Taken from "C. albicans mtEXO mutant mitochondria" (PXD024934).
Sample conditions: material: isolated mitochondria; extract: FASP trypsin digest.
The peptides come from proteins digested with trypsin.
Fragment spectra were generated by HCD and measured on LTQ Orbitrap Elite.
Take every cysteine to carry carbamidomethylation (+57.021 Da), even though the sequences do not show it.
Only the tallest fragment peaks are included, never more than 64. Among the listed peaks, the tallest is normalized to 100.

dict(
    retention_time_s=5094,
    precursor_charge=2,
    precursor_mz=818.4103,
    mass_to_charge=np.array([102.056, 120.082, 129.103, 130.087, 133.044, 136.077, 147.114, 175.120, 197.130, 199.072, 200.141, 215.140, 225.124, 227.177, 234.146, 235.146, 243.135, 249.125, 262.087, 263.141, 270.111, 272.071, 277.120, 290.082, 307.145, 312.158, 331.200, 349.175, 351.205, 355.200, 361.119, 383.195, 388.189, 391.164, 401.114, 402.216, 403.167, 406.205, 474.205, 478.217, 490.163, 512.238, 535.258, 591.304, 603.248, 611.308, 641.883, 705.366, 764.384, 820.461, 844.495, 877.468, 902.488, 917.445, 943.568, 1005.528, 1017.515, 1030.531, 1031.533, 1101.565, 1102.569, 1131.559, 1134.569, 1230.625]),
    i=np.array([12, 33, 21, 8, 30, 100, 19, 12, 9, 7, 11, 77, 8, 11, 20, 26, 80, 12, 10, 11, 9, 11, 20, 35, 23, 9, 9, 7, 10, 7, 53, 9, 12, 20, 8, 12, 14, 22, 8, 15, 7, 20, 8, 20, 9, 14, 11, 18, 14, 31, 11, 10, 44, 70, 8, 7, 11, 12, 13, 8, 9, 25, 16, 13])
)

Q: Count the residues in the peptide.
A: The peptide is 14 residues long.

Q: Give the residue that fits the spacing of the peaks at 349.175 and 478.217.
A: A residue mass of 129.043, that of glutamate (E), matches the observed gap of 129.042.

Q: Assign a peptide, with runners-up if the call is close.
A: ELYVNDPTIIEDSK
Confidence in the match: secure
Close rivals: n/a

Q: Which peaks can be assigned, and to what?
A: y1 = 147.11, y2 = 234.15, y3 = 349.18, y4 = 478.22, y5 = 591.30, y8 = 902.49, y9 = 1017.52, y10 = 1131.56, y11 = 1230.63, b2 = 243.14, y1-H2O = 129.10, y1-NH3 = 130.09, b2-H2O = 225.12, b3-H2O = 388.19, a1 = 102.06, a2 = 215.14, immonium Y = 136.08

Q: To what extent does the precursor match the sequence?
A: Referenced to the computed m/z of 818.4092, the error is +1.3 ppm.